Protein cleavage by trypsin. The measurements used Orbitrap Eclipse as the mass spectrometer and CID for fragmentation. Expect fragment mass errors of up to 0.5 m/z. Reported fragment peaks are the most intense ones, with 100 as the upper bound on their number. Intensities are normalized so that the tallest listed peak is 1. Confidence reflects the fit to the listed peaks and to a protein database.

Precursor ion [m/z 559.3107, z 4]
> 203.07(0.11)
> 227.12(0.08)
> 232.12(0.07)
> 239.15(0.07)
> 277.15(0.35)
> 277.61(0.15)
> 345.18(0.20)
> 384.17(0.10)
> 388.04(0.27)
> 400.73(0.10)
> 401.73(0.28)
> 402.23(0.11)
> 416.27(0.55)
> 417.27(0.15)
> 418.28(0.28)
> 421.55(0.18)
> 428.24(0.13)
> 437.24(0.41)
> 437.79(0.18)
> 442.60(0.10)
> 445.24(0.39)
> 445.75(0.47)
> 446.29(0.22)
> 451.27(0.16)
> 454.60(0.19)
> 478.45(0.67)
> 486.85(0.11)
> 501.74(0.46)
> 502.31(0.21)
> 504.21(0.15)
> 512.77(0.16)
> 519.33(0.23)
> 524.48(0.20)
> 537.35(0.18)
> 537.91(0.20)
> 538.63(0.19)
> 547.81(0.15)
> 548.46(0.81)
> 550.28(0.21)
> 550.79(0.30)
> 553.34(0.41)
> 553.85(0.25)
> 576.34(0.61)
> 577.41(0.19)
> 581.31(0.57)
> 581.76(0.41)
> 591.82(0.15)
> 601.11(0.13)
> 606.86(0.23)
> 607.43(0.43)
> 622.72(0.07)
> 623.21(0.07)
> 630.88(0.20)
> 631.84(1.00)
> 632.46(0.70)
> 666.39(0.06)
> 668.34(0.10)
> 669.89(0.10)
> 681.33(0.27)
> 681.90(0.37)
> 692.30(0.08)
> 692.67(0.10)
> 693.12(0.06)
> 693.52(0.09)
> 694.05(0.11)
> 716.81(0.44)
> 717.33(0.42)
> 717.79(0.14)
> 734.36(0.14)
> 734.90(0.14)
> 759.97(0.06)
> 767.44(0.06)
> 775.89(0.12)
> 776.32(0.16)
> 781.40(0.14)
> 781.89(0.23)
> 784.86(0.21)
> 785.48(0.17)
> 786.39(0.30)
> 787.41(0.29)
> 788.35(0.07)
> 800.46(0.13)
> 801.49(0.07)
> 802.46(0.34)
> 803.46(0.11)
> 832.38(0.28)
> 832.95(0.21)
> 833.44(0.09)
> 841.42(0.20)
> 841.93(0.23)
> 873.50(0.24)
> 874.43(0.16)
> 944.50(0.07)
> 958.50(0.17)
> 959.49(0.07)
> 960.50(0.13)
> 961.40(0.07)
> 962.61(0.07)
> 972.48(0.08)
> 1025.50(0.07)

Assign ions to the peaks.
- 232.12: y2
- 345.18: y3
- 416.27: y4
- 553.34: y5
- 277.15: y5++
- 666.39: y6
- 767.44: y7
- 512.77: y9++
- 581.31: y10++
- 631.84: y11++
- 681.33: y12++
- 716.81: y13++
- 478.45: y13+++
- 781.89: y14++
- 418.28: b1
- 519.33: b2
- 576.34: b3
- 802.46: b5
- 873.50: b6
- 972.48: b7
- 669.89: b10++
- 734.36: b11++
- 784.86: b12++
- 841.42: b13++
- 622.72: y11-H2O++
- 548.46: a3
- 944.50: a7
- 417.27: y4 M+1
- 577.41: b3 M+1
- 803.46: b5 M+1
- 874.43: b6 M+1

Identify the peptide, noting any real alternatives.
(+304.21)-LTGPEAVTHQETIHAIGR, almost certain

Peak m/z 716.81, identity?
m/z 716.81 is y13++: the last 13 residues (AVTHQETIHAIGR), charge 2+.

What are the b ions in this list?
b1, b2, b3, b5, b6, b7, b10, b11, b12 and b13.

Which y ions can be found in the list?
y2, y3, y4, y5, y6, y7, y9, y10, y11, y12, y13 and y14.